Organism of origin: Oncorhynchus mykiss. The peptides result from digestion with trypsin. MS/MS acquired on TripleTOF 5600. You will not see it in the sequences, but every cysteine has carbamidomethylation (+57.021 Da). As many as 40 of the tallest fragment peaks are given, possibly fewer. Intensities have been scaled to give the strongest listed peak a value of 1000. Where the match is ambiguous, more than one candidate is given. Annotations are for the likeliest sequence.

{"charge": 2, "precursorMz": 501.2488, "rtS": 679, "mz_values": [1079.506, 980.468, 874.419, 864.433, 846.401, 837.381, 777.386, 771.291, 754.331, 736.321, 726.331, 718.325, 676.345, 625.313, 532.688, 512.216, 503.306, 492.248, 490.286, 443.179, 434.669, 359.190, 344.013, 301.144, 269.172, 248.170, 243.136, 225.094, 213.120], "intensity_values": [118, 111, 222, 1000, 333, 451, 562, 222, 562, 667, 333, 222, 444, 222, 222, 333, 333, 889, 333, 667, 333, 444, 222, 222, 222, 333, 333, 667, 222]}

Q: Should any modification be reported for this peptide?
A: None to report.

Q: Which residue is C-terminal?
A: Lysine (K).

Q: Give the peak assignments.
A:
| m/z | ion |
|---|---|
| 490.286 | y4 |
| 676.345 | y6 +GE |
| 777.386 | y7 +T |
| 864.433 | y8 +S |
| 225.094 | b2 +HS |
| 512.216 | b5 +TGE |
| 754.331 | b7 +LE |
| 359.190 | y3-H2O |
| 846.401 | y8-H2O |
| 736.321 | b7-H2O |
| 837.381 | b8-H2O |
| 492.248 | precursor-H2O++ |

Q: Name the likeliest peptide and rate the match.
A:
- HSTGELETK, probability 99%

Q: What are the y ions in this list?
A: y4, y6, y7 and y8.

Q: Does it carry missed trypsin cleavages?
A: No missed sites.

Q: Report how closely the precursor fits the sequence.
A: theoretical_mz=501.2485; error=+0.5 ppm.

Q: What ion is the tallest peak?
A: It is y8 at m/z 864.433: the last 8 residues (STGELETK), charge 1+.